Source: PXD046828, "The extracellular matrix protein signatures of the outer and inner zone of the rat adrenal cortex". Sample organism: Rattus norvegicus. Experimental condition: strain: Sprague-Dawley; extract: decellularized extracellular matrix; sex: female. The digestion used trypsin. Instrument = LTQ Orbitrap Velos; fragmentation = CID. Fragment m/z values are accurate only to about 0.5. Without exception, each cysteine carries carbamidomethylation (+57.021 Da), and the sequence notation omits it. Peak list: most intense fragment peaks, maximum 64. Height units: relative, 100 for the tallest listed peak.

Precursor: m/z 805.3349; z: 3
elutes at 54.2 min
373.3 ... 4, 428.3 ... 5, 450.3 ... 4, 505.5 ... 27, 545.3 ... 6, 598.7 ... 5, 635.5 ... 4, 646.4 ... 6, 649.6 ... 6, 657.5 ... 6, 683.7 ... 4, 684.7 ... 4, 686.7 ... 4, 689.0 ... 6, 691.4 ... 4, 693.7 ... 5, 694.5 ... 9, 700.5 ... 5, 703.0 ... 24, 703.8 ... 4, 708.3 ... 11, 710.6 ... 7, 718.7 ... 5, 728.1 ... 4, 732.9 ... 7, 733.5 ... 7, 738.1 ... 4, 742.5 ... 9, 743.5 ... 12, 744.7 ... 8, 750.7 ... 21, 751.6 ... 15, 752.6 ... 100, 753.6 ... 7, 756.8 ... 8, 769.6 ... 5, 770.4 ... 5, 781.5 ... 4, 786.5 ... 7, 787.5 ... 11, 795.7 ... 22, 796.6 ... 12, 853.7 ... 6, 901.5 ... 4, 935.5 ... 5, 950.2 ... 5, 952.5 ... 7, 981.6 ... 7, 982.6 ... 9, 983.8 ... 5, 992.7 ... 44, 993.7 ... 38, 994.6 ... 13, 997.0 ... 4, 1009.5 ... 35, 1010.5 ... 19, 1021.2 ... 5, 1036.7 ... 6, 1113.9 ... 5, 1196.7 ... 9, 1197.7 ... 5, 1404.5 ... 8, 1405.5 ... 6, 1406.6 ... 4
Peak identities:
- 373.3: y3
- 505.5: y9++
- 545.3: y5
- 694.5: b12-H2O++
- 703.0: b12++
- 708.3: y6
- 935.5: b16++
- 1009.5: y9
- 1010.5: y9 isotope
Candidates, best first:
- DHTGGPYCN[Deamidated]ECLPGFYGDPTR (70%)
- DHTGGPYCNECLPGFYGDPTR at M+1 (10%)